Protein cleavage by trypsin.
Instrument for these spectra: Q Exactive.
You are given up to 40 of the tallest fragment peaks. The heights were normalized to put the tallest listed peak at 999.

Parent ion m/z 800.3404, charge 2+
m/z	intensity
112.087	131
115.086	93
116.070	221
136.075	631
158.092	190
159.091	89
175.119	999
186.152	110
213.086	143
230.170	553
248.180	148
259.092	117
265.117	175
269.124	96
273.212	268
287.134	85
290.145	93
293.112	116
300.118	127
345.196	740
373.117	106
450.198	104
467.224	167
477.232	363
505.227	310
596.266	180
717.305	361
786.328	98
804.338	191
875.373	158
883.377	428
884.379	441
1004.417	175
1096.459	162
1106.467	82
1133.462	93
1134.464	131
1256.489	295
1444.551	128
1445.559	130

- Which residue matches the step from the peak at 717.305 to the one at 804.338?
  A gap of 87.033 fits serine (S), residue mass 87.032.

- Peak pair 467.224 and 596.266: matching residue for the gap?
  They sit 129.042 apart, and that matches glutamate (E) (residue mass 129.043).

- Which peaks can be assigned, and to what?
  175.119  y1
467.224  y3
596.266  y4
883.377  y7
345.196  b1
505.227  b2
717.305  b4
804.338  b5
875.373  b6
1004.417  b7
1133.462  b8
158.092  y1-NH3
287.134  y2-NH3
450.198  y3-NH3
786.328  b5-H2O
477.232  a2
213.086  int PD
259.092  int EE
265.117  int EY-CO
293.112  int EY
300.118  int PDS
373.117  int C[+57.0215]PD
112.087  immonium R-NH3
136.075  immonium Y
230.170  tag ion
884.379  y7 M+1
1134.464  b8 M+1

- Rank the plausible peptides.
  [+229.1629]-DC[+57.0215]PDSAEEYER (prob. 0.99)

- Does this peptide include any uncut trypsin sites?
  No, none.

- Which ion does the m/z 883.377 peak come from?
  Peak m/z 883.377 -> y7: the last 7 residues (SAEEYER), charge 1+.